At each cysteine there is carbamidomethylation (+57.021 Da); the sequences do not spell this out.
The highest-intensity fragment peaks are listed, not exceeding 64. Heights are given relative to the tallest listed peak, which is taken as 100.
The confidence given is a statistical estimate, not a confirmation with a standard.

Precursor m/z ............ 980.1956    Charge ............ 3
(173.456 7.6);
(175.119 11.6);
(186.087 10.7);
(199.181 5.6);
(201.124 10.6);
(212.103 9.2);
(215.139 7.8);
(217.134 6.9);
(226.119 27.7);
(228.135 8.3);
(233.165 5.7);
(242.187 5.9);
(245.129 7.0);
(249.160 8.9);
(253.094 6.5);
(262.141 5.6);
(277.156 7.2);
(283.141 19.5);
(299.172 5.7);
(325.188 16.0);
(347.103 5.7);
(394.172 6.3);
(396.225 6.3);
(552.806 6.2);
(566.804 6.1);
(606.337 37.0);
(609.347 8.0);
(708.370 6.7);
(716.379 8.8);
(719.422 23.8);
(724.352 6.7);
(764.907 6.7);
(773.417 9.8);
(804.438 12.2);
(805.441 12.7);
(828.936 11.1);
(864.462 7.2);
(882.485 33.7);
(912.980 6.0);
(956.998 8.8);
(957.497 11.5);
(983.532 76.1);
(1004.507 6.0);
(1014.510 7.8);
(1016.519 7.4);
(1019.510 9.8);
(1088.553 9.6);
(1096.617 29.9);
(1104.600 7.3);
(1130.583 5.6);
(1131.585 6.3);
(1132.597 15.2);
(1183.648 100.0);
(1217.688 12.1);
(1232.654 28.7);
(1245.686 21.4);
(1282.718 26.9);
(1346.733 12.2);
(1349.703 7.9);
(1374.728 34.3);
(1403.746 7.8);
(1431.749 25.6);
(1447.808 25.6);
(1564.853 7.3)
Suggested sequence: LKEDERFTLLEGPQVSITYLGFNLR, 99%
Matched intensity: 69%
Bond coverage: 15 of 24
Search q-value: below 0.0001
From protein: ABC transporter, substrate-binding protein, family 5 (oppA3, D5RBV3)
Taxon: Fusobacterium nucleatum
Measured neutral mass: 2937.565 Da
Residues whose order the peaks leave open: L1-K2, E3-T8, G21-L24
Fragment assignments: 1183.648: y10, 983.532: y8, 606.337: y5, 1374.728: b11, 882.485: y7, 1096.617: y9, 226.119: internal PQ, 1282.718: y11, 1431.749: b12, 719.422: y6, 1245.686: b10, 283.141: internal GPQ, 325.188: internal PQV, 1132.597: b9, 1346.733: a11, 1217.688: a10, 175.119: y1, 828.936: b14²⁺, 201.124: internal SI, 1019.510: b8, 249.160: internal YL-CO, 716.379: b12²⁺, 228.135: internal QV, 215.139: internal TL, 1564.853: y14, 1104.600: a9, 277.156: internal YL, 764.907: b13²⁺, 566.804: b9²⁺, 912.980: b16-H2O²⁺, 242.187: b2

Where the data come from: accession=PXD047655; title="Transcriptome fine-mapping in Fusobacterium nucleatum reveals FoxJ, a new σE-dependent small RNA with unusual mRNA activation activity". Sampled organism(s): Fusobacterium nucleatum subsp. nucleatum ATCC 23726. Sample details: strain: ATCC 23726; material: cells; genome: NZ_CP028109.1. Digestion protease: trypsin. Instrument: Orbitrap Fusion; fragmentation: HCD.